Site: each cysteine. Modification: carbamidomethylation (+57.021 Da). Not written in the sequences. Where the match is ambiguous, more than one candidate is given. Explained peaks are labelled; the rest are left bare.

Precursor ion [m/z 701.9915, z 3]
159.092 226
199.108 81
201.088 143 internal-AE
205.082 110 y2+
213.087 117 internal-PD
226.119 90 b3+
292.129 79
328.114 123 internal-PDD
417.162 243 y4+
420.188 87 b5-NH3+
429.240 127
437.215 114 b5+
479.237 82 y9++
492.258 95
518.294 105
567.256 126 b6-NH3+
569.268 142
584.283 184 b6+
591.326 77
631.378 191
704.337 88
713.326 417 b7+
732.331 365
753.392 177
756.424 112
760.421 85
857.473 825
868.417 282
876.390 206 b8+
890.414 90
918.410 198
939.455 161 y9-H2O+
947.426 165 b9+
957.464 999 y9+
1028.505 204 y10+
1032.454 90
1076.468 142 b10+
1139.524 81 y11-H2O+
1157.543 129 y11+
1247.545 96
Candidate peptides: {"PAGPNFEYAEAPSRLSPDDA": "almost certain"}
Modified residues: none
Molecular formula: C92H134N24O33
Theoretical neutral mass: 2102.9545 Da
Precursor mass error: -0.9 ppm
Matched intensity: 53%
Observed mass: 2102.953 Da
Stretches of unproven order: P1-G3, P4-N5, P12-S16, P17-D18, D19-A20

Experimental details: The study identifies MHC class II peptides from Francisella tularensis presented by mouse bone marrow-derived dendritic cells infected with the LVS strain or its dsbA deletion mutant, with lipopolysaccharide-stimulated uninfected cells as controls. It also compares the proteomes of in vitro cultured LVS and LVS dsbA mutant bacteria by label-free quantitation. The peptides were measured without protease digestion. The mass spectrometer was Q Exactive.